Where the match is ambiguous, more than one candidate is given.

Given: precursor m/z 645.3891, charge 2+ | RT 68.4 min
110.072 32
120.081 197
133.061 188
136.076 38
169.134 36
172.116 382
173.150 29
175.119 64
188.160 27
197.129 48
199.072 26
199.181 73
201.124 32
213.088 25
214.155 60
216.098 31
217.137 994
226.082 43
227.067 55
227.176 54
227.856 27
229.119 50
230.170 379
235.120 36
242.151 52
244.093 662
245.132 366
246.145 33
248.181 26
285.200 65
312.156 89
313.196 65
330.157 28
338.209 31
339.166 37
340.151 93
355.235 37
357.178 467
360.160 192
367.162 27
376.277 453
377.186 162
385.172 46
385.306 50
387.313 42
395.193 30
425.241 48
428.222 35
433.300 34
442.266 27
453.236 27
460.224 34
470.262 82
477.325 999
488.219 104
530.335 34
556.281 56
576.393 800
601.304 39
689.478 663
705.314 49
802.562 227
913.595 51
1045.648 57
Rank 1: MIDQLLVTK[+229.1629] 99%
Modifications: a TMT 6/10/11-plex tag on K9 | Error: +0.7 ppm | Intensity explained: 74% | Bonds covered: 7 of 8
Annotation: internal LL-28 = 199.181, internal VT = 201.124, internal QL-28 = 214.155, internal DQ-28 = 216.098, a2 = 217.137, internal LL = 227.176, internal ID = 229.119, intact tag = 230.170, internal QL = 242.151, internal DQ = 244.093, b2 = 245.132, internal QLL = 355.235, internal IDQ = 357.178, b3 = 360.160, y1 = 376.277, a4 = 460.224, internal IDQL = 470.262, y2 = 477.325, b4 = 488.219, y3 = 576.393, b5 = 601.304, y4 = 689.478, y5 = 802.562, y6-17 = 913.595, y7 = 1045.648

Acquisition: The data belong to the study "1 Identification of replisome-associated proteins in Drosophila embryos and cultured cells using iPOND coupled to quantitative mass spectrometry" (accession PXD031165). The sample derives from Drosophila melanogaster. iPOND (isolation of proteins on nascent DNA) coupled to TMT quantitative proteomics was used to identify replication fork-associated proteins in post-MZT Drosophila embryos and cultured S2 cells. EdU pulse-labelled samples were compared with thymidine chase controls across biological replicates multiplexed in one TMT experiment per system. The digestion used trypsin. Fragmentation = HCD.